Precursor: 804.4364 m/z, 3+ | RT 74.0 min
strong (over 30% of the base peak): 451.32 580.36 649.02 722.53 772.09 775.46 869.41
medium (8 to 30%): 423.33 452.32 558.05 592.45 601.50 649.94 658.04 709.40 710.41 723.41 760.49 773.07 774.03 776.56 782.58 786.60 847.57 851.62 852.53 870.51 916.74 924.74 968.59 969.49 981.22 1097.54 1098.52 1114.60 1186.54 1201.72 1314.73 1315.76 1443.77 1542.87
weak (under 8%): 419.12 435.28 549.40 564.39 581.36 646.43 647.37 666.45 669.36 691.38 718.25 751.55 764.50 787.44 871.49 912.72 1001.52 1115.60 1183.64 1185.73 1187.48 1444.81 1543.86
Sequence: [TMTpro]-EIVEPELSIEVC[Carbamidomethyl]EEK[TMTpro] 99%
Error: +3.1 ppm | Matched intensity: 75% | Backbone bonds with an ion: 11 of 14 | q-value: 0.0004 | Protein: Cytoskeleton-associated protein 5 (CKAP5, Q14008) | Location: 581-595 | Organism: Homo sapiens | Residues whose order the peaks leave open: E1-V3, P5-E6
Ions assigned: b11++ = 772.09, b10++ = 722.53, b9-H2O++ or y8++ = 649.02, y1 = 451.32, y4 = 869.41, y2 = 580.36, b4 = 775.46, y3 = 709.40, y5 = 968.59, y6 = 1097.54, b14++ = 981.22, y4 isotope = 870.51, b8-H2O++ = 592.45, b4 isotope = 776.56, b9 = 1314.73, b9++ = 658.04, b11 = 1542.87, b7++ = 558.05, b7 = 1114.60, b8++ = 601.50, b9 isotope = 1315.76, b8 = 1201.72, y6 isotope = 1098.52, y3 isotope = 710.41, y1 isotope = 452.32, y5 isotope = 969.49, b13++ = 916.74, b10 = 1443.77, b3 = 646.43, b7 isotope = 1115.60, y2 isotope = 581.36, y4++ = 435.28, y3-H2O = 691.38, b11 isotope = 1543.86, b8-H2O = 1183.64, b10 isotope = 1444.81, b6 = 1001.52

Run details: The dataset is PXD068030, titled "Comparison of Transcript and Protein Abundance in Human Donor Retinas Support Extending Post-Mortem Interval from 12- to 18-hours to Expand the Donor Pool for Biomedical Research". Source species: Homo sapiens. The sample: material: retina (macular punch inferior to fovea); mixed in multiplex: post-mortem interval 12 h and 18 h, 7 donors; fraction: high pH fraction 20% acetonitrile. Enzyme: trypsin. Spectra from Orbitrap Eclipse, fragmentation method CID. MS2 resolution: low (0.5 m/z tolerance).